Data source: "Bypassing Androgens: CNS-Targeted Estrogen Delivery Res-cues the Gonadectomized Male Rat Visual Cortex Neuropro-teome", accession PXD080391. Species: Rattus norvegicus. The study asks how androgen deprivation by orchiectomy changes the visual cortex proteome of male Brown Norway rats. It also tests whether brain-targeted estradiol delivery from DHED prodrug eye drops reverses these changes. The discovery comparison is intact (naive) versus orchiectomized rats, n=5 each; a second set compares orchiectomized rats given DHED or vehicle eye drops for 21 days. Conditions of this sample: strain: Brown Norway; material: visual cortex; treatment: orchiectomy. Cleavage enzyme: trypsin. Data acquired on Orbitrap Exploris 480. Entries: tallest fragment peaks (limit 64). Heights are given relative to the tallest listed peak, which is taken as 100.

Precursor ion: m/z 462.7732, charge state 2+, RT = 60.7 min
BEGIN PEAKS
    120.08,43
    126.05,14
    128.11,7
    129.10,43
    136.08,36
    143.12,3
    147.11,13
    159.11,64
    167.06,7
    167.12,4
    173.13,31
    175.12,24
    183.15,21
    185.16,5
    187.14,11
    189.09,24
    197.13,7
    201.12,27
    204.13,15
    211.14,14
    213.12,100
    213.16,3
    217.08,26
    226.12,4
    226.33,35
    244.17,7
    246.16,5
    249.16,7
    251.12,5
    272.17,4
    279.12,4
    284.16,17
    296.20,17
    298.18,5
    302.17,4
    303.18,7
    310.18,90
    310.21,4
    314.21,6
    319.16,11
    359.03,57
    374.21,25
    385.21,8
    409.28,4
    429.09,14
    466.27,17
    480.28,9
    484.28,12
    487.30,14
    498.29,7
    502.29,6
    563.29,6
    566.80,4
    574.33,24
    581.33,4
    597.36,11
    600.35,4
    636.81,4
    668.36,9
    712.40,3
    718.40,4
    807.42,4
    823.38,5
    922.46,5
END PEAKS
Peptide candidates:
* VTISTLPPP | 99%
PTMs: none | Monoisotopic mass: 923.5328 Da | Matched intensity: 31% | Observed mass: 923.532 Da | Order not shown by the fragments: V1-T2, S4-T5
Matched peaks:
m/z 213.12: y2
m/z 310.18: y3
m/z 173.13: a2
m/z 201.12: b2
m/z 296.20: b3-H2O
m/z 284.16: internal TIS-H2O
m/z 484.28: b5-H2O
m/z 597.36: b6-H2O
m/z 502.29: b5
m/z 314.21: b3
m/z 302.17: internal TIS